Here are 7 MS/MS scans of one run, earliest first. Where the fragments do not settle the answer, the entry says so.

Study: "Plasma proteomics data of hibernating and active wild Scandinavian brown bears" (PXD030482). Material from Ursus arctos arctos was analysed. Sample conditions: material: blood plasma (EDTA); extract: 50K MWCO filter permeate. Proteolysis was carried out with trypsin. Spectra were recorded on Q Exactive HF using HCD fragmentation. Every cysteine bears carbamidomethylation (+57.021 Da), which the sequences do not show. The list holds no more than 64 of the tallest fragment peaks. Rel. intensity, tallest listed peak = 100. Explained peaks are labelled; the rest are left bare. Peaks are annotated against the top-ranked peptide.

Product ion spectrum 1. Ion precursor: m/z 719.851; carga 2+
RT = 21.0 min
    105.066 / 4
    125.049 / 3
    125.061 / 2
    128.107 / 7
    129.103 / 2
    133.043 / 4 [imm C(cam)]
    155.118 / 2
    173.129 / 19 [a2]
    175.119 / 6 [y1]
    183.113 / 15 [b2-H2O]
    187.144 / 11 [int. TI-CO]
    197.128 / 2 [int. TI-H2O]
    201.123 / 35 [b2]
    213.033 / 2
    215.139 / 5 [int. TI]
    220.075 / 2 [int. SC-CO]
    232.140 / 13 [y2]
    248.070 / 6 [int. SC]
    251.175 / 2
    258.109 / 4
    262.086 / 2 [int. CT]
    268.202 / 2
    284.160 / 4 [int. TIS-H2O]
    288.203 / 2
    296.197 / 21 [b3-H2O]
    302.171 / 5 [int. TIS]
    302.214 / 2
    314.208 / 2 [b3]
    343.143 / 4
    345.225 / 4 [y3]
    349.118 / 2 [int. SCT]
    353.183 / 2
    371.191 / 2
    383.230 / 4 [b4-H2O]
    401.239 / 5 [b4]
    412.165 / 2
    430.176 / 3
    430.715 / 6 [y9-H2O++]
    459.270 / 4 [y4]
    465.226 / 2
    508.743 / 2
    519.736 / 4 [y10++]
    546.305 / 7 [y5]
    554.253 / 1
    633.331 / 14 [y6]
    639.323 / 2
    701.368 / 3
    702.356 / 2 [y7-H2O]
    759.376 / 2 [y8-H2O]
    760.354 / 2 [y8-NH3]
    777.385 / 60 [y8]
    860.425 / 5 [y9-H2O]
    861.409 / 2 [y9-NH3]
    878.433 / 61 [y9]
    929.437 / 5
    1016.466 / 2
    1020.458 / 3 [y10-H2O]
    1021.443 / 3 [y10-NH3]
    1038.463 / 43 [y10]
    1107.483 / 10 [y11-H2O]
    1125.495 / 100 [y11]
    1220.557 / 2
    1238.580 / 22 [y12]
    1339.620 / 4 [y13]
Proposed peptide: VTISCTGSSSNIGR - near certain
PTMs: only the fixed ones
Intensity explained: 89%
Protein: Ig-like domain-containing protein (A0A452RJH1)
Specificity: one end was not made by the enzyme

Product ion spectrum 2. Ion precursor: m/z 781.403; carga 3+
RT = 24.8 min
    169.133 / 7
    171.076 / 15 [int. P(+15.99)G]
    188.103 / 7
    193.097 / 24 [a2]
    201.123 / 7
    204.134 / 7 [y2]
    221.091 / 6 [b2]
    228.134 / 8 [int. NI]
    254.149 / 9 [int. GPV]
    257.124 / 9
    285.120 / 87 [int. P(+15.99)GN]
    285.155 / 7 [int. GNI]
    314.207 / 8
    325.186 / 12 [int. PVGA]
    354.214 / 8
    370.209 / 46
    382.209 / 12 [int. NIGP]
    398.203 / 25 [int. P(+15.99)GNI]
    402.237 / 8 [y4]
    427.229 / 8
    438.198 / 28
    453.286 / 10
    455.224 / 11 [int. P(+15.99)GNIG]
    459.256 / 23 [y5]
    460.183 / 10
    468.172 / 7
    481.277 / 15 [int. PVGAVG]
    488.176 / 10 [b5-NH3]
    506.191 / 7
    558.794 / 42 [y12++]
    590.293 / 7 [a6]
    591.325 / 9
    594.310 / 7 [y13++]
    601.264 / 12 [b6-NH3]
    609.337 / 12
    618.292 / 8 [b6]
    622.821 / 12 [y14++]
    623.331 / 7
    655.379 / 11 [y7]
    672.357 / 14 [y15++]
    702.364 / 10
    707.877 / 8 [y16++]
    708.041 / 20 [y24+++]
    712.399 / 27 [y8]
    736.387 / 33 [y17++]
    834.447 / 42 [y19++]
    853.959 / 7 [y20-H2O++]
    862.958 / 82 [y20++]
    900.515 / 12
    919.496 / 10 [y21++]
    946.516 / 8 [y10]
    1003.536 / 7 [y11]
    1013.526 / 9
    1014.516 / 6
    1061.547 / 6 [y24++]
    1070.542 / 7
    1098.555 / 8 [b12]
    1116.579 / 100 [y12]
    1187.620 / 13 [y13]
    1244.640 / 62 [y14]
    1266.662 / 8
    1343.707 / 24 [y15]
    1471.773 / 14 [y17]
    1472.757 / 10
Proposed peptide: GYP(+15.99)GNIGPVGAVGAP(+15.99)GPHGPVGPTGK - likely

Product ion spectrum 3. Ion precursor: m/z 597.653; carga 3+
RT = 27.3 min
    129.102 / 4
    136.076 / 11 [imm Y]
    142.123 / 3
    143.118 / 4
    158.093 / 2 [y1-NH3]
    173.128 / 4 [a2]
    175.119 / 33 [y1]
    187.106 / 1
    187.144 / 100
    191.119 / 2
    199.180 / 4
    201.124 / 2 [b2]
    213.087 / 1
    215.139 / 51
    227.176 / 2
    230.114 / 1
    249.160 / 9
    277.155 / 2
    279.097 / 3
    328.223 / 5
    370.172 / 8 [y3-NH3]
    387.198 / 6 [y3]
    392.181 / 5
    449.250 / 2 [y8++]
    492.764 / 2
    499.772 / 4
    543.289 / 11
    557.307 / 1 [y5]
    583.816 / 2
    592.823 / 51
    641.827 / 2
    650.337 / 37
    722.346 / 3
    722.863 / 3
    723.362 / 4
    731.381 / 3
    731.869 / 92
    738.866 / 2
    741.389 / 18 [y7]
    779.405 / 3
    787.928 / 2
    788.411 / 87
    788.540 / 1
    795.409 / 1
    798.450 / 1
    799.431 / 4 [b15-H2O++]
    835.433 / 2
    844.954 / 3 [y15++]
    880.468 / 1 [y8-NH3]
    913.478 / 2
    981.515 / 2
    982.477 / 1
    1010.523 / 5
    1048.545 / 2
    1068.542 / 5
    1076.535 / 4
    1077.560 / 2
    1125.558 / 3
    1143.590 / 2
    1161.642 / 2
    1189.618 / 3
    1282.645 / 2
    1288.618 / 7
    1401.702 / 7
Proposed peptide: TVIYSSNKRPSGIPDR selected as M+1 - likely; TVIYSSN(+0.98)KRPSGIPDR - long shot
The extra dalton could be deamidation or an isotope peak.

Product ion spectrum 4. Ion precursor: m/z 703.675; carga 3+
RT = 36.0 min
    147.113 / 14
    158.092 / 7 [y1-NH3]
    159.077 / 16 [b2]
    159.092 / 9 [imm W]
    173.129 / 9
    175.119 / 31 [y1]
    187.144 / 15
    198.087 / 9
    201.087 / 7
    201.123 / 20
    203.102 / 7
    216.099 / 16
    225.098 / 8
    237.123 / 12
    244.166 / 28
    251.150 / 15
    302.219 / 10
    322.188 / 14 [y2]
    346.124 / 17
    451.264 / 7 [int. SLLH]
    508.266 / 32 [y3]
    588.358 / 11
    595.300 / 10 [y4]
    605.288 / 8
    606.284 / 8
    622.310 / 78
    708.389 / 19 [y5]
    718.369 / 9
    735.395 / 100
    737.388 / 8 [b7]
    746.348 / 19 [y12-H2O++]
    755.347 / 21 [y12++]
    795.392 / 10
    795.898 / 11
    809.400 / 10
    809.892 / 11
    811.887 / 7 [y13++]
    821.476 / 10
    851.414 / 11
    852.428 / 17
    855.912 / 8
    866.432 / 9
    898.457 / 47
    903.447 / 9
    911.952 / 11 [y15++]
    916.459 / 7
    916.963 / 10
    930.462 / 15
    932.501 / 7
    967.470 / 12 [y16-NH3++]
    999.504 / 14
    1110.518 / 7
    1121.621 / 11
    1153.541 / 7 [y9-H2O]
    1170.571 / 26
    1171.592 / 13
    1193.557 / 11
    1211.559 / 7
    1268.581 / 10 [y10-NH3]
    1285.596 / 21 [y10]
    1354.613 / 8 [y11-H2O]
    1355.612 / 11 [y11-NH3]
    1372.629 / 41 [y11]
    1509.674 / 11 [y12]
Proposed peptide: ASQSLLHSNGNT(+27.99)YLSWFR - likely; ASQSLLHS(+27.99)NGNTYLSWFR - long shot
The site of the modification is ambiguous.

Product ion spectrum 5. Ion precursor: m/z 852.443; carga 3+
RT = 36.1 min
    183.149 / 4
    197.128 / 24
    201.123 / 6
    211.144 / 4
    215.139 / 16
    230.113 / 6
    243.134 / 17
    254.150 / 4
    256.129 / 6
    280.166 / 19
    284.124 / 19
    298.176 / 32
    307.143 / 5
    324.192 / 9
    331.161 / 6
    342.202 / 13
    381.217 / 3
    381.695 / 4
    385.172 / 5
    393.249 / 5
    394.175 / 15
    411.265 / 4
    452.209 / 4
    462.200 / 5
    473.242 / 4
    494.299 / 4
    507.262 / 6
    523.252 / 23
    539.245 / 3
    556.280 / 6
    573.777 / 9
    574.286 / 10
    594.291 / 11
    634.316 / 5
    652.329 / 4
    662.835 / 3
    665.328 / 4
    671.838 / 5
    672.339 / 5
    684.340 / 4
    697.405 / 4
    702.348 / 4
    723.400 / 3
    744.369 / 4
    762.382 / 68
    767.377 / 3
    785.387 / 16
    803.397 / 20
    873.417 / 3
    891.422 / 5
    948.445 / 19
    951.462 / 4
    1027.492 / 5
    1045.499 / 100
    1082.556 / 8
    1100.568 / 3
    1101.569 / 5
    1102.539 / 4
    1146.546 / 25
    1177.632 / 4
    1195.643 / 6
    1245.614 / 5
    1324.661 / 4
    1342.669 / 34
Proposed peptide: no peptide assigned

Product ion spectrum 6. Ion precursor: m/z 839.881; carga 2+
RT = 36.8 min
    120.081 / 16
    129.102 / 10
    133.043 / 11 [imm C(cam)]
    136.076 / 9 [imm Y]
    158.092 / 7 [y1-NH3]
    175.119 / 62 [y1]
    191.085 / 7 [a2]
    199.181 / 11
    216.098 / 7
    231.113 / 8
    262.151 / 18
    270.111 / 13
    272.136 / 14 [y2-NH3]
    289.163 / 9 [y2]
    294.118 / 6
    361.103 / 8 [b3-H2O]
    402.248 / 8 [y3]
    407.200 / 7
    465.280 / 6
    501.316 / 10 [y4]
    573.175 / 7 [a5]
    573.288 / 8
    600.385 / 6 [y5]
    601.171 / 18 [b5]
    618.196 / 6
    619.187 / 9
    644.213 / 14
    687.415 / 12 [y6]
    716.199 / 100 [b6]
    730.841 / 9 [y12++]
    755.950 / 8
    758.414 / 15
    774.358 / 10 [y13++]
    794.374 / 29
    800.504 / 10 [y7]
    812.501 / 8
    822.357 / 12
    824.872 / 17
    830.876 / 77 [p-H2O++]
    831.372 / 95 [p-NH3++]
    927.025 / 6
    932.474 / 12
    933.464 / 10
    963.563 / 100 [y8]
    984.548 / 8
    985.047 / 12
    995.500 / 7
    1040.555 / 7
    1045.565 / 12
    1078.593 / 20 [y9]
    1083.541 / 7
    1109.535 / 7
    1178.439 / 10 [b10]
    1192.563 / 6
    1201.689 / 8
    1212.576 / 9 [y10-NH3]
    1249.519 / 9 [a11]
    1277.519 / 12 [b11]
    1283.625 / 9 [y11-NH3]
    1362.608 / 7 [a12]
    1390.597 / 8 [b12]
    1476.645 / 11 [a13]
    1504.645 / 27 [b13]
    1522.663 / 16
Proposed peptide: MSCAEDYLSVVLNR plus a sodium ion in place of a proton (+21.982 Da), site not determined - very likely

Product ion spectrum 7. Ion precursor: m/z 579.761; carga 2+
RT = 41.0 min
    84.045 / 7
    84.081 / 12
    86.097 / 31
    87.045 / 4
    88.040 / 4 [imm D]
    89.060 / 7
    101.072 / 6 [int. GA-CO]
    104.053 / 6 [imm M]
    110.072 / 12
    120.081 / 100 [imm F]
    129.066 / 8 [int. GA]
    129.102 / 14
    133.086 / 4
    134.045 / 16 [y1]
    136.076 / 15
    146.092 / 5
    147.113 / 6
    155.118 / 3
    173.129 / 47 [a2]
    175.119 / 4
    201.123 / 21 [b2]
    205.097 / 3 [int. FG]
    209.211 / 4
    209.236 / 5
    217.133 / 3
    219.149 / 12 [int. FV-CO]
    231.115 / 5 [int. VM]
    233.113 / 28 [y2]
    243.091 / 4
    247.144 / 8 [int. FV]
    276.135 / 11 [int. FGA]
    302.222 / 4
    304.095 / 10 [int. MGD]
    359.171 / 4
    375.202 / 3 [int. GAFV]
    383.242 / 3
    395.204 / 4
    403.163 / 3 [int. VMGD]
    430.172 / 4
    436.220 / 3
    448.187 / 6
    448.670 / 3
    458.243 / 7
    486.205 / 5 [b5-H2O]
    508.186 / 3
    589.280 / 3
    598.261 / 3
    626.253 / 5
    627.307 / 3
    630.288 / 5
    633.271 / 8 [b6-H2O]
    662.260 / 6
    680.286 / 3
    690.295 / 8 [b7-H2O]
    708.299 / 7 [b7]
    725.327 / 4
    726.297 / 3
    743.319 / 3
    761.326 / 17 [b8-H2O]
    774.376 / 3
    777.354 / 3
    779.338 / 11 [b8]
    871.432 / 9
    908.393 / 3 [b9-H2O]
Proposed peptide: TVMGDFGAFVD - near certain
PTMs: none
Intensity explained: 60%
Specificity: one end was not made by the enzyme